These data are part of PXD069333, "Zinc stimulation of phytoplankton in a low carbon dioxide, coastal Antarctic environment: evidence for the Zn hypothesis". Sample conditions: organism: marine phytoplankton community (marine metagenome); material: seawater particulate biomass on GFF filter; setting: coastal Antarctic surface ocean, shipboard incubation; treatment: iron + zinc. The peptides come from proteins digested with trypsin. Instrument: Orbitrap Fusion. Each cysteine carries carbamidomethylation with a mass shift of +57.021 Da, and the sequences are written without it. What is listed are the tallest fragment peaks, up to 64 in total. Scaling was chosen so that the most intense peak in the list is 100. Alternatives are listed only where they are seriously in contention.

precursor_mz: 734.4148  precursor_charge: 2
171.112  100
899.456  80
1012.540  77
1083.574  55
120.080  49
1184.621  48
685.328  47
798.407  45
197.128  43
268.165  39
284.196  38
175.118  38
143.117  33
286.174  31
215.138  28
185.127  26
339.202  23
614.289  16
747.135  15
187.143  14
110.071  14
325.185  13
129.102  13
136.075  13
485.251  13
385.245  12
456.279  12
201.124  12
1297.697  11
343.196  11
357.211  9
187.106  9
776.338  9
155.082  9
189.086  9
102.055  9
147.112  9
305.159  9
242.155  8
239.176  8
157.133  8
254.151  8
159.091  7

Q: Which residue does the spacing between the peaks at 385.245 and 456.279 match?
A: The gap comes to 71.034. The residue that fits is alanine (A), residue mass 71.037.

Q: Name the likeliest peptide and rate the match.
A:
- VALTALTIAEYFR [secure, 99%]

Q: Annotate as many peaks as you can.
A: 171.11 b2, 899.46 y7, 1012.54 y8, 1083.57 y9, 120.08 immonium F, 1184.62 y10, 685.33 y5, 798.41 y6, 197.13 int LT-18, 268.17 int ALT-18, 284.20 b3, 175.12 y1, 143.12 a2, 286.17 int ALT, 215.14 int LT, 185.13 int AL, 614.29 y4, 187.14 int LT-28, 136.08 immonium Y, 485.25 y3, 385.25 b4, 456.28 b5, 1297.70 y11, 357.21 int ALTA, 102.06 immonium E, 305.16 y2-17, 157.13 int AL-28

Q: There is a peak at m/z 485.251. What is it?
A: m/z 485.251 = y3; the last 3 residues (YFR), charge 1+.

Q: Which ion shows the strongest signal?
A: Ion b2 is the peak at m/z 171.112: the first 2 residues (VA), charge 1+.

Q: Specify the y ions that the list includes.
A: y1, y3, y4, y5, y6, y7, y8, y9, y10 and y11.

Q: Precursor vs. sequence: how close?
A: Theory gives m/z 734.4139; the error is then +1.2 ppm.